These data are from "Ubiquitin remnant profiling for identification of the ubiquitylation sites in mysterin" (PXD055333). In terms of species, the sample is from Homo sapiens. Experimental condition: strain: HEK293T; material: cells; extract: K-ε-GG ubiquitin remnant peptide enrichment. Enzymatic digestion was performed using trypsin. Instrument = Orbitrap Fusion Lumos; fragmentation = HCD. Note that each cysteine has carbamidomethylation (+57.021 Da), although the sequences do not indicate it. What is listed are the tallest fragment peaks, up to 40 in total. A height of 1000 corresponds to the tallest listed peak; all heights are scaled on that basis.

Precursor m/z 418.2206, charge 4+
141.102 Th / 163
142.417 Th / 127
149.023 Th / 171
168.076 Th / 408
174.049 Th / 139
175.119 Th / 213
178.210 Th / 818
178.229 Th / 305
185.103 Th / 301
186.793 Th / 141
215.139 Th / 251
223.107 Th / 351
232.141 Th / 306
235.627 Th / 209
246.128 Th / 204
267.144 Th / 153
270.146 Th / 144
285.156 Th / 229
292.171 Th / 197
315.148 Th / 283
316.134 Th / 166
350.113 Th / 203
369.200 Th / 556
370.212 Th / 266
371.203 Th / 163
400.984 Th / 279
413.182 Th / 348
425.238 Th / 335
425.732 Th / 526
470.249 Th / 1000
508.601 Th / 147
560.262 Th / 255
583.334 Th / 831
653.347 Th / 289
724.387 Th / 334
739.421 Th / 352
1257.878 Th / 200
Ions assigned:
- y1 +R, 175.119
- y2 +G, 232.141
- y3 +H, 369.200
- y3++, 185.103
- y4 +T, 470.249
- y4++, 235.627
- y5 +L, 583.334
- y5++, 292.171
- y7 +GV, 739.421
- y7++, 370.212
- y8-H2O++, 425.238
- y8-NH3++, 425.732
- b2-H2O, 168.076
- b3-H2O, 315.148
- b3-NH3, 316.134
- b4-NH3, 413.182
- internal LT, 215.139
- internal QGV, 285.156
- internal K(gg)Q, 371.203
Putative peptide: QGFPMK(gg)QGVLTHGR (confidence 90%)
Calculated monoisotopic mass: 1668.8518 Da; Order not fixed by the main ion series: Q1-Q7, G8-V9